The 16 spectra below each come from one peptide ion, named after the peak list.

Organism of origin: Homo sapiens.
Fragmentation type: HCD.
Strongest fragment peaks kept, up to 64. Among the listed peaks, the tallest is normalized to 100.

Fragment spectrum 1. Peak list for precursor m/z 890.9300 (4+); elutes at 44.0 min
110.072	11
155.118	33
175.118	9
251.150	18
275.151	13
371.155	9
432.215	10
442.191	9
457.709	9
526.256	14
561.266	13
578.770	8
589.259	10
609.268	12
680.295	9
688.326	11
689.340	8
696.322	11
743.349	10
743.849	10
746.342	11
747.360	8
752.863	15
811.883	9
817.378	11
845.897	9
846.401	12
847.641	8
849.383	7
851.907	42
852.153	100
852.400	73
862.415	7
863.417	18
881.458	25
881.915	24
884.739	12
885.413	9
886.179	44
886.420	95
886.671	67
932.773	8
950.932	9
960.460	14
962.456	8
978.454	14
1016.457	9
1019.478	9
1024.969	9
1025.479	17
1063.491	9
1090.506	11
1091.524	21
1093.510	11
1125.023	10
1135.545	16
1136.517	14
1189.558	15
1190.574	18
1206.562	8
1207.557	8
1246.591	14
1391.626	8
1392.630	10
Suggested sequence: [Carbamyl]-LHLENDAPHLESLETQADLGQDLDSSKEQER, probability 0.99
Mods: carbamylation on the N-terminus | Bond coverage: 16 of 30
Assigned peaks:
110.07 → H immonium
175.12 → y1
432.22 → y3
561.27 → y4
696.32 → y12 2+
743.85 → y13-H2O 2+
752.86 → y13 2+
845.90 → y15 2+
846.40 → y7-NH3
863.42 → y7
886.42 → precursor-H2O 4+
886.67 → precursor-NH3 4+
932.77 → y25 3+
960.46 → y17 2+
962.46 → b17-H2O 2+
978.45 → y8
1016.46 → y18-NH3 2+
1024.97 → y18 2+
1025.48 → y18 2+ isotope
1091.52 → y9
1125.02 → y20 2+
1135.55 → y30 3+
1189.56 → y21 2+
1206.56 → y10
1207.56 → y10 isotope
1391.63 → y12
1392.63 → y12 isotope

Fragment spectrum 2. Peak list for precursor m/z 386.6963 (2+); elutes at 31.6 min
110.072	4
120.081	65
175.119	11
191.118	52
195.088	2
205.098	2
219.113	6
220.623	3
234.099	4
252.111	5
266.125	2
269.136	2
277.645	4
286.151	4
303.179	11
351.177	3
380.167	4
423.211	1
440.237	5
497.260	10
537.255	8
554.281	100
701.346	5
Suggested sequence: AFGGHQR, probability 0.99
Mods: none | Bond coverage: 6 of 6
Assigned peaks:
110.07 → H immonium
120.08 → F immonium
175.12 → y1
191.12 → a2
195.09 → int GH
205.10 → int FG
219.11 → b2
252.11 → int GGH
266.13 → int HQ
277.65 → y5 2+
286.15 → y2-NH3
303.18 → y2
351.18 → y6 2+
380.17 → int GGHQ
423.21 → y3-NH3
440.24 → y3
497.26 → y4
537.26 → y5-NH3
554.28 → y5
701.35 → y6

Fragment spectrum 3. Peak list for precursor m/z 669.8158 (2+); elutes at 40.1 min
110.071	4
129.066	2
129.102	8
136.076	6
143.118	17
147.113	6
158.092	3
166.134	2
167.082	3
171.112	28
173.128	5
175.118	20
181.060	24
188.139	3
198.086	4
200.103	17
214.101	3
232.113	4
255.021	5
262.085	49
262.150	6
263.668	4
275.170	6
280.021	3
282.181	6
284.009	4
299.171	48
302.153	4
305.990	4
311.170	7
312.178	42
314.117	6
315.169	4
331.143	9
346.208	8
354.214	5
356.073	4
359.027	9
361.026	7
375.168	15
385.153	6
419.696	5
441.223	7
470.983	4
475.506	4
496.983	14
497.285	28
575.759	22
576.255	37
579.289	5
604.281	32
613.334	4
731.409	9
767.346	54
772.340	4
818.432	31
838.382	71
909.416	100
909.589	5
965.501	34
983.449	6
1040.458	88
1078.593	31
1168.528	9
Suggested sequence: VAQMAAYYEHR, probability 0.99
Mods: none | Bond coverage: 9 of 10
Assigned peaks:
110.07 → H immonium
136.08 → Y immonium
143.12 → a2
158.09 → y1-NH3
171.11 → b2
175.12 → y1
200.10 → int AQ
299.17 → b3
312.18 → y2
331.14 → int AQM
375.17 → y5-H2O 2+
419.70 → y6 2+
441.22 → y3
575.76 → y9-H2O 2+
576.26 → y9-NH3 2+
604.28 → y4
767.35 → y5
838.38 → y6
909.42 → y7
1040.46 → y8
1168.53 → y9

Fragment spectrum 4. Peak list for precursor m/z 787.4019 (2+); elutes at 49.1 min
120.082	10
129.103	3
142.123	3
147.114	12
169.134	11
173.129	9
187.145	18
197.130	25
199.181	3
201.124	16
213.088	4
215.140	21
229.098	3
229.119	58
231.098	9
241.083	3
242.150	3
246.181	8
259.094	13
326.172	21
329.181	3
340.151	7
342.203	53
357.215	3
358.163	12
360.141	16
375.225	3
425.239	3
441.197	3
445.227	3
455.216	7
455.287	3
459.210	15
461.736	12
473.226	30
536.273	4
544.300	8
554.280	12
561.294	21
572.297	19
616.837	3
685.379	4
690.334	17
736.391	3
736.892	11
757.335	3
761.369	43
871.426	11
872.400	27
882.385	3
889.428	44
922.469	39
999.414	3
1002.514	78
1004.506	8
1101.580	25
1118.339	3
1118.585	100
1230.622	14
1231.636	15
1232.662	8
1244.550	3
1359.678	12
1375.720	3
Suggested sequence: LTEEVIQAEGEEVK, probability 0.99
Mods: none | Bond coverage: 11 of 13
Assigned peaks:
129.10 → y1-H2O
147.11 → y1
187.15 → a2
197.13 → b2-H2O
201.12 → int EV-CO
213.09 → int TE-H2O
215.14 → b2
229.12 → int EV
231.10 → int TE
241.08 → int EE-H2O
242.15 → int IQ
246.18 → y2
259.09 → int EE
326.17 → b3-H2O
340.15 → int EEV-H2O
342.20 → int EVI
357.22 → y3-H2O
358.16 → int EEV
360.14 → int TEE
375.23 → y3
455.22 → b4-H2O
459.21 → int TEEV
473.23 → b4
544.30 → a5
554.28 → b5-H2O
561.29 → y5
572.30 → b5
685.38 → b6
690.33 → y6
761.37 → y7
871.43 → y8-H2O
872.40 → y8-NH3
889.43 → y8
1002.51 → y9
1101.58 → y10
1230.62 → y11
1359.68 → y12

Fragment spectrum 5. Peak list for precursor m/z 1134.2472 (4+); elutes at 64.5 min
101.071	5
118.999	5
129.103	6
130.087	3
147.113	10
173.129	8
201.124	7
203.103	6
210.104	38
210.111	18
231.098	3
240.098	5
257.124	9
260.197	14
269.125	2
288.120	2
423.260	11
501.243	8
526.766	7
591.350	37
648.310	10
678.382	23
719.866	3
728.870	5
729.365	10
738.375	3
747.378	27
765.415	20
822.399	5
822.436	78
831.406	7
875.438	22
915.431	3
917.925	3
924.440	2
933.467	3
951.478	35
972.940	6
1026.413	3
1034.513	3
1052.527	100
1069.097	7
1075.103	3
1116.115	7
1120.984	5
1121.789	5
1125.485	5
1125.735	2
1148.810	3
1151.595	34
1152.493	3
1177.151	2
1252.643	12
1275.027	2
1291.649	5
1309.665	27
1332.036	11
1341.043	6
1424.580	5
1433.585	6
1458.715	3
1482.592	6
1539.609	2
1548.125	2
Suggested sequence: [Acetyl]-YLRTRNEFVQKGEADDEDDDEDGQDNQGTVTEGSSPAYLK, probability 0.90
Mods: acetylation on the N-terminus | Bond coverage: 12 of 39
Assigned peaks:
101.07 → Q immonium
129.10 → y1-H2O
130.09 → y1-NH3
147.11 → y1
173.13 → int TV-CO
201.12 → int TV
203.10 → int TE-CO
231.10 → int TE
260.20 → y2
288.12 → int TEG
423.26 → y3
501.24 → int TRNE
526.77 → y10 2+
591.35 → y5
678.38 → y6
765.42 → y7
822.44 → y8
917.93 → y18-NH3 2+
933.47 → y9-H2O
951.48 → y9
1034.51 → y10-H2O
1052.53 → y10
1151.60 → y11
1252.64 → y12
1291.65 → y13-H2O
1309.67 → y13

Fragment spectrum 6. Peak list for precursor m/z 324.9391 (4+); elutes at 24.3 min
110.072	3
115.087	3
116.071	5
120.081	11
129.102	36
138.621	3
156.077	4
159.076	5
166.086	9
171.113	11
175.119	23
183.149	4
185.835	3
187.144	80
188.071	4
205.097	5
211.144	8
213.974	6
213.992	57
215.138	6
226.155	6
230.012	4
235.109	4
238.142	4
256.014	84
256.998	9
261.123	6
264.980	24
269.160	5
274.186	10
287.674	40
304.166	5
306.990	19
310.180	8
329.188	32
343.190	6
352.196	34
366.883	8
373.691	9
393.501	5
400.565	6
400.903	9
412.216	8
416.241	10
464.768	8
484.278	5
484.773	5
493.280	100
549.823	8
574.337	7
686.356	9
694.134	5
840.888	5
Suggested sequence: PTLGPKEGSRVR, probability 0.99
Mods: none | Bond coverage: 9 of 11
Assigned peaks:
171.11 → a2
175.12 → y1
187.14 → int TL-CO
215.14 → int TL
226.16 → int PK
274.19 → y2
287.67 → y5 2+
310.18 → y8 3+
329.19 → y9 3+
343.19 → y6-H2O 2+
352.20 → y6 2+
366.88 → y10 3+
400.57 → y11 3+
400.90 → y11 3+ isotope
412.22 → int GPKE
416.24 → y7 2+
464.77 → y8 2+
484.28 → y9-H2O 2+
484.77 → y9-NH3 2+
493.28 → y9 2+
549.82 → y10 2+
574.34 → y5
686.36 → y6-NH3

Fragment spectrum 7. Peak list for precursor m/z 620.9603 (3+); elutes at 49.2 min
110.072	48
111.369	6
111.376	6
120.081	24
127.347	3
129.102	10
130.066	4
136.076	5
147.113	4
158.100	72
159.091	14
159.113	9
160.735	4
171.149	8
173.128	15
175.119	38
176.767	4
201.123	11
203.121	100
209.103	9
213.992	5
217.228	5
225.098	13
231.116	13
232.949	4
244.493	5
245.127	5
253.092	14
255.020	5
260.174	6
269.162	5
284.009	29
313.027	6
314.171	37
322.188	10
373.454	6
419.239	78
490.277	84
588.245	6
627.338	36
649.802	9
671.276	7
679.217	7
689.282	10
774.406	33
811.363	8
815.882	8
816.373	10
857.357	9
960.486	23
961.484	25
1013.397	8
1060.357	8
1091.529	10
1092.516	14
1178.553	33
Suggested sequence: MVSLDHSMWFHAPFR, probability 0.99
Mods: none | Bond coverage: 10 of 14
Assigned peaks:
110.07 → H immonium
120.08 → F immonium
159.09 → W immonium
173.13 → int SL-CO
175.12 → y1
201.12 → int SL
203.12 → a2
209.10 → int HA
225.10 → int HS
231.12 → b2
245.13 → int PF
253.09 → int DH
314.17 → y5 2+
322.19 → y2
419.24 → y3
490.28 → y4
627.34 → y5
649.80 → y10-NH3 2+
774.41 → y6
815.88 → y13 2+
960.49 → y7
961.48 → y7 isotope
1091.53 → y8
1178.55 → y9

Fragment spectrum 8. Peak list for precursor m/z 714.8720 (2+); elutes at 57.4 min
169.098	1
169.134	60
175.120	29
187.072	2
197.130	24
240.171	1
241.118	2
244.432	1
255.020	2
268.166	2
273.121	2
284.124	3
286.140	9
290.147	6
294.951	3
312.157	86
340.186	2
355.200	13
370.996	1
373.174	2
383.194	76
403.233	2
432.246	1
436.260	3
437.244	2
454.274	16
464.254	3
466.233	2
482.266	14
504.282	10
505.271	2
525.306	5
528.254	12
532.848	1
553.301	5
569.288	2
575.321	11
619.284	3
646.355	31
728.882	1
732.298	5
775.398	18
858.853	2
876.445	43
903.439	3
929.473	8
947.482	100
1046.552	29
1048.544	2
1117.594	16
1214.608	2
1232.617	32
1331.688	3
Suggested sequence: PVDAVATEAATIDR, probability 0.99
Mods: none | Bond coverage: 13 of 13
Assigned peaks:
169.13 → a2
175.12 → y1
187.07 → int DA
197.13 → b2
273.12 → y2-NH3
286.14 → int VDA
290.15 → y2
312.16 → b3
355.20 → a4
373.17 → int ATEA
383.19 → b4
403.23 → y3
464.25 → b5-H2O
482.27 → b5
504.28 → y4
525.31 → a6
553.30 → b6
575.32 → y5
646.36 → y6
775.40 → y7
876.45 → y8
929.47 → y9-H2O
947.48 → y9
1046.55 → y10
1117.59 → y11
1214.61 → y12-H2O
1232.62 → y12
1331.69 → y13

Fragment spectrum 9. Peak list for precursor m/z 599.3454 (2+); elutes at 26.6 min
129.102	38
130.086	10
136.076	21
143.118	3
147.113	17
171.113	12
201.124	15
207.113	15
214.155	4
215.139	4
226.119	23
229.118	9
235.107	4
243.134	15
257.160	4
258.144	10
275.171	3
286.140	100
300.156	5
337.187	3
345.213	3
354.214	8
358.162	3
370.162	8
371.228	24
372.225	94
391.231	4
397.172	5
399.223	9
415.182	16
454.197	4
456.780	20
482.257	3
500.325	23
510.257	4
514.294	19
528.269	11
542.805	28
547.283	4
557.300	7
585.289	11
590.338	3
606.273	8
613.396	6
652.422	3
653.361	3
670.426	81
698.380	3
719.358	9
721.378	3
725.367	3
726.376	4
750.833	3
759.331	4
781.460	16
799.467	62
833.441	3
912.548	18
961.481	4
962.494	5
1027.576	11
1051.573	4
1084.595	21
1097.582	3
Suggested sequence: LGDLEGLKPQK, probability 0.99
Mods: none | Bond coverage: 10 of 10
Assigned peaks:
129.10 → y1-H2O
130.09 → y1-NH3
143.12 → a2
147.11 → y1
171.11 → b2
201.12 → int DL-CO
215.14 → int LE-CO
226.12 → int PQ
229.12 → int DL
243.13 → int LE
257.16 → y2-H2O
258.14 → a3
275.17 → y2
286.14 → b3
300.16 → int LEG
354.21 → y3-H2O
358.16 → int DLE
371.23 → a4
372.23 → y3
391.23 → y7-H2O 2+
399.22 → b4
415.18 → int GDLE
456.78 → y8 2+
500.33 → y4
510.26 → b5-H2O
514.29 → y9 2+
528.27 → b5
542.81 → y10 2+
585.29 → b6
590.34 → precursor-H2O 2+
613.40 → y5
670.43 → y6
698.38 → b7
781.46 → y7-H2O
799.47 → y7
912.55 → y8
1027.58 → y9
1051.57 → b10
1084.60 → y10

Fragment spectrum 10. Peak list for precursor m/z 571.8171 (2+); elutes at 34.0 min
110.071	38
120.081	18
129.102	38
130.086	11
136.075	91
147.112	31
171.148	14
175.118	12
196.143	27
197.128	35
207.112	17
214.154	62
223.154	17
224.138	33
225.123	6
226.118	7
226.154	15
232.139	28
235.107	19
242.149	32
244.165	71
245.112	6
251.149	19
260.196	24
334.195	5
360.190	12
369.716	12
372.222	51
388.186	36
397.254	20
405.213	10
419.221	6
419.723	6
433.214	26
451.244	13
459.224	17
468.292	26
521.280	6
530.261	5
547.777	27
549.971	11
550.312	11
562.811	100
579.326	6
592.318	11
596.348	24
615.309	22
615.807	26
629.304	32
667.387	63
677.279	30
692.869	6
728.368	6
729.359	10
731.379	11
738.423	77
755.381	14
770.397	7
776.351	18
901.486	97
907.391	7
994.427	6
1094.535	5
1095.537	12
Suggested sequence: QLYAAQAHLK, probability 0.99
Mods: none | Bond coverage: 8 of 9
Assigned peaks:
110.07 → H immonium
129.10 → y1-H2O
130.09 → y1-NH3
136.08 → Y immonium
147.11 → y1
207.11 → int YA-CO
214.15 → a2
223.15 → int HL-CO
224.14 → b2-H2O
225.12 → b2-NH3
235.11 → int YA
242.15 → b2
251.15 → int HL
260.20 → y2
334.20 → y6 2+
369.72 → y7 2+
388.19 → b3-NH3
397.25 → y3
405.21 → b3
433.21 → b8-H2O 2+
451.24 → y8 2+
459.22 → b4-NH3
468.29 → y4
530.26 → b5-NH3
562.81 → precursor-H2O 2+
579.33 → y5-NH3
596.35 → y5
667.39 → y6
728.37 → b7-H2O
729.36 → b7-NH3
738.42 → y7
901.49 → y8

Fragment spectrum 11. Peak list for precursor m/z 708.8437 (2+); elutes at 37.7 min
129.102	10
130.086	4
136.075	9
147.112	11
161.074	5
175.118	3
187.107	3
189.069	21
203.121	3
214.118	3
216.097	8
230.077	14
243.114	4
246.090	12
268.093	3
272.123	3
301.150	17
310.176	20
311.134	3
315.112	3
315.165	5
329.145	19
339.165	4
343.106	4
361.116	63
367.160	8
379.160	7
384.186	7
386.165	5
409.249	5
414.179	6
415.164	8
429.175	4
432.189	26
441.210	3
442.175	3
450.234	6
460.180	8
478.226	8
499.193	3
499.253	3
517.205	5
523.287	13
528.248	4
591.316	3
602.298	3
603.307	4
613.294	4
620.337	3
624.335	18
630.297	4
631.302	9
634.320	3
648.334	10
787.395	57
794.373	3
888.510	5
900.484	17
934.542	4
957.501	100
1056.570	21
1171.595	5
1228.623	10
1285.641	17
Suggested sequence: MGGDVGIYTNVYK, probability 0.99
Mods: none | Bond coverage: 11 of 12
Assigned peaks:
129.10 → y1-H2O
130.09 → y1-NH3
136.08 → Y immonium
147.11 → y1
161.07 → a2
189.07 → b2
214.12 → int NV
216.10 → int TN
230.08 → int GGD
246.09 → b3
272.12 → int GDV
310.18 → y2
315.17 → int TNV
329.15 → int GGDV
343.11 → b4-H2O
361.12 → b4
379.16 → int YTN
432.19 → a5
442.18 → b5-H2O
460.18 → b5
478.23 → int YTNV
499.19 → b6-H2O
517.21 → b6
523.29 → y4
602.30 → a7
624.34 → y5
630.30 → b7
634.32 → y12-H2O 2+
787.40 → y6
900.48 → y7
957.50 → y8
1056.57 → y9
1171.60 → y10
1228.62 → y11
1285.64 → y12

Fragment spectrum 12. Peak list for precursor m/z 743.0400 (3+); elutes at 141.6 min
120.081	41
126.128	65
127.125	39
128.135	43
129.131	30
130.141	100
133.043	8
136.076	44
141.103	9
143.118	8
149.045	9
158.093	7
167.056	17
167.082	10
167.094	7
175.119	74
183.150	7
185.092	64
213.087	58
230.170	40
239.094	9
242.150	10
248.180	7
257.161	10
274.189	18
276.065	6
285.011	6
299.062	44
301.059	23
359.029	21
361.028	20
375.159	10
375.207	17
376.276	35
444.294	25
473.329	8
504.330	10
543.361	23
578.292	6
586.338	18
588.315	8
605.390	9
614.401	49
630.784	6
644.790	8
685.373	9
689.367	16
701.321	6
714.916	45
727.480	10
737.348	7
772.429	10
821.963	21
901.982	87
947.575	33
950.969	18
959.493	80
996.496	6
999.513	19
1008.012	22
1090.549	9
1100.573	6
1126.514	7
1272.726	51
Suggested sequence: PDPN[Deamidated]C[Carbamidomethyl]VDRPVEGYLAVAVVR, probability 0.90
Mods: deamidation on N4 and carbamidomethylation on C5 | Bond coverage: 14 of 19
Assigned peaks:
133.04 → C(cam) immonium
136.08 → Y immonium
158.09 → y1-NH3
175.12 → y1
185.09 → a2
213.09 → b2
242.15 → int AVA
257.16 → y2-NH3
274.19 → y2
276.07 → int N[Deamidated]C[Carbamidomethyl]
444.29 → y4
543.36 → y5
614.40 → y6
714.92 → y13 2+
727.48 → y7
772.43 → y14 2+
821.96 → y15 2+
901.98 → y16 2+
947.58 → y9
950.97 → y17-NH3 2+
959.49 → y17 2+
999.51 → y18-NH3 2+
1008.01 → y18 2+
1272.73 → y12

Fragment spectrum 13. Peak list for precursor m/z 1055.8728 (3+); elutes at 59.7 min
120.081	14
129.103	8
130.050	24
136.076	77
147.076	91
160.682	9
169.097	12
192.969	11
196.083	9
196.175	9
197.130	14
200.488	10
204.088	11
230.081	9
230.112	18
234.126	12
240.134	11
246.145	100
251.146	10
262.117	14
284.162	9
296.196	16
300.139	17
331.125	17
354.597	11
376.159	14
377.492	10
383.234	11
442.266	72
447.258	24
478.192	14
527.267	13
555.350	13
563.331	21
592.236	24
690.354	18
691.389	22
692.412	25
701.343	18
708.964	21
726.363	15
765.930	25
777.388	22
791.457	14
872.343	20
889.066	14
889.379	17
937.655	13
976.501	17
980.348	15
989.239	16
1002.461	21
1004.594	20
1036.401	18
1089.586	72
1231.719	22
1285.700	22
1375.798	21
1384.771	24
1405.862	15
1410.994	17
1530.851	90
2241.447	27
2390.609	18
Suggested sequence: SENFNPEALVTQAAYPAMVQAQIHLPVVQ, probability 0.90
Mods: none | Bond coverage: 13 of 28
Assigned peaks:
120.08 → F immonium
130.05 → y1-NH3
136.08 → Y immonium
147.08 → y1
169.10 → int PA
197.13 → int PV
230.11 → int TQ
234.13 → int NF-CO
246.15 → y2
262.12 → int NF
296.20 → int PVV
300.14 → int PAM
331.13 → b3
442.27 → y4
478.19 → b4
527.27 → int PAMVQ
555.35 → y5
592.24 → b5
692.41 → y6
765.93 → y14 2+
872.34 → b8-NH3
889.38 → b8
1002.46 → b9
1004.59 → y9
1231.72 → y11
1530.85 → y14

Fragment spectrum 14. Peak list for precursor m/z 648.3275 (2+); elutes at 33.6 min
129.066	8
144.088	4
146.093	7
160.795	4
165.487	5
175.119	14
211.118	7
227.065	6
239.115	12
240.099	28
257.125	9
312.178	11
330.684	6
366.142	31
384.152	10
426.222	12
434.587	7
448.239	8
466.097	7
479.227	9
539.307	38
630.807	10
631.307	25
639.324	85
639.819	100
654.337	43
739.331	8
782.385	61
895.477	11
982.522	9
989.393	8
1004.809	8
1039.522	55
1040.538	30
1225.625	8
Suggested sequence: QQGSIQDINHR, probability 0.99
Mods: none | Bond coverage: 8 of 10
Assigned peaks:
175.12 → y1
239.12 → b2-H2O
240.10 → b2-NH3
257.13 → b2
312.18 → y2
384.15 → b4-NH3
426.22 → y3
448.24 → y7 2+
539.31 → y4
639.32 → precursor-H2O 2+
639.82 → precursor-NH3 2+
654.34 → y5
739.33 → b7-H2O
782.39 → y6
895.48 → y7
1039.52 → y9

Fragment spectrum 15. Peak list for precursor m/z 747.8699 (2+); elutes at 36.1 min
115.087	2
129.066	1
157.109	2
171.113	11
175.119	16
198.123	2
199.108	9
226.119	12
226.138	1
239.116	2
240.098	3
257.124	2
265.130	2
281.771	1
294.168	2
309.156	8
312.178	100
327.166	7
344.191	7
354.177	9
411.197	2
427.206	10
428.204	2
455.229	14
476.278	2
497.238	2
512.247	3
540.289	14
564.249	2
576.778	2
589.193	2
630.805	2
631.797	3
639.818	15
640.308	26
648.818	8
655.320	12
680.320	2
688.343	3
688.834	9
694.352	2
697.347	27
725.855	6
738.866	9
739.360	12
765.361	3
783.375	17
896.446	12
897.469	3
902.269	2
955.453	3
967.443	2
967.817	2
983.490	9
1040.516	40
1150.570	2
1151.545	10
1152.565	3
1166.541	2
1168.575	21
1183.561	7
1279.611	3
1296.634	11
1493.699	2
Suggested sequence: TPQQGSIQDIN[Deamidated]HR, probability 0.99
Mods: deamidation on N11 | Bond coverage: 11 of 12
Assigned peaks:
157.11 → y1-H2O
171.11 → a2
175.12 → y1
198.12 → int PQ-CO
199.11 → b2
226.12 → int PQ
257.12 → int QQ
294.17 → y2-H2O
309.16 → b3-H2O
312.18 → y2
327.17 → b3
354.18 → int PQQ
411.20 → int PQQG
427.21 → y3
455.23 → b4
512.25 → b5
540.29 → y4
639.82 → y11-H2O 2+
640.31 → y11-NH3 2+
648.82 → y11 2+
655.32 → y5
688.34 → y12-H2O 2+
688.83 → y12-NH3 2+
694.35 → b7-H2O
697.35 → y12 2+
738.87 → precursor-H2O 2+
739.36 → precursor-NH3 2+
765.36 → y6-H2O
783.38 → y6
955.45 → b9
983.49 → y8
1040.52 → y9
1150.57 → y10-H2O
1151.55 → y10-NH3
1166.54 → b11-NH3
1168.58 → y10
1183.56 → b11
1279.61 → y11-NH3
1296.63 → y11

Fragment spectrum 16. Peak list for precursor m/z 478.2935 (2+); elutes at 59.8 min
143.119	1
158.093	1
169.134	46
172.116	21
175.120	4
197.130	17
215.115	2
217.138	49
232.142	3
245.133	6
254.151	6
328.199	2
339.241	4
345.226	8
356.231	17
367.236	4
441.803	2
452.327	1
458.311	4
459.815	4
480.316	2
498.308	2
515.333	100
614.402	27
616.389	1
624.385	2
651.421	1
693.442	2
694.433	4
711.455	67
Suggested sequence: MIPVGLLGR, probability 0.99
Mods: none | Bond coverage: 7 of 8
Assigned peaks:
158.09 → y1-NH3
169.13 → int PV-CO
175.12 → y1
197.13 → int PV
215.12 → y2-NH3
217.14 → a2
232.14 → y2
245.13 → b2
254.15 → int PVG
328.20 → y3-NH3
345.23 → y3
356.23 → y7 2+
367.24 → int IPVG
458.31 → y4
498.31 → y5-NH3
515.33 → y5
614.40 → y6
694.43 → y7-NH3
711.46 → y7